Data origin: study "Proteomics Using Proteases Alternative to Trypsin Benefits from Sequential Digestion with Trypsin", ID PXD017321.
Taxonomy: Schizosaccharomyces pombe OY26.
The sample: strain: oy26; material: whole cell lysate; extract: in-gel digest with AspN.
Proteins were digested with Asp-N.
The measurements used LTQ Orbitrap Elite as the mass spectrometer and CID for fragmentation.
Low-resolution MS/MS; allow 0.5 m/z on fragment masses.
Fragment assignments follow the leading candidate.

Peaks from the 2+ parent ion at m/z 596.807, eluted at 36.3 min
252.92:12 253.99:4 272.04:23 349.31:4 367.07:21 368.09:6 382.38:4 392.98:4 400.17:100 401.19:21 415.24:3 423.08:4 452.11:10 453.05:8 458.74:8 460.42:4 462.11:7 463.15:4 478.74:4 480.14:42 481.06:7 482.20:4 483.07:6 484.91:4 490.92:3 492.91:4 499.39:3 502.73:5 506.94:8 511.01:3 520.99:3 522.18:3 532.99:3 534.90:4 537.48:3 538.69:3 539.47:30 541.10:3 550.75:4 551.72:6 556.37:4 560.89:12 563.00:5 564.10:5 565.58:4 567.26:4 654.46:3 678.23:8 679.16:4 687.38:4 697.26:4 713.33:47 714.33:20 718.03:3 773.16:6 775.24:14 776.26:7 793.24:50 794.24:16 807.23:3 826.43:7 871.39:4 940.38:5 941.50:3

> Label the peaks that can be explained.
400.17 [y3 +PRK]; 713.33 [y6 +PTD]; 826.43 [y7 +I]; 940.38 [y8 +N]; 539.47 [y9++ +H]; 252.92 [b2 +DH]; 367.07 [b3 +N]; 480.14 [b4 +I]; 678.23 [b6 +PT]; 793.24 [b7 +D]; 462.11 [b4-H2O]; 775.24 [b7-H2O]; 452.11 [a4]; 368.09 [b3 M+1]; 401.19 [y3 M+1]; 481.06 [b4 M+1]; 679.16 [b6 M+1]; 714.33 [y6 M+1]; 794.24 [b7 M+1]; 941.50 [y8 M+1]

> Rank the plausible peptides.
- DHNIPTDPRK (prob. 0.99)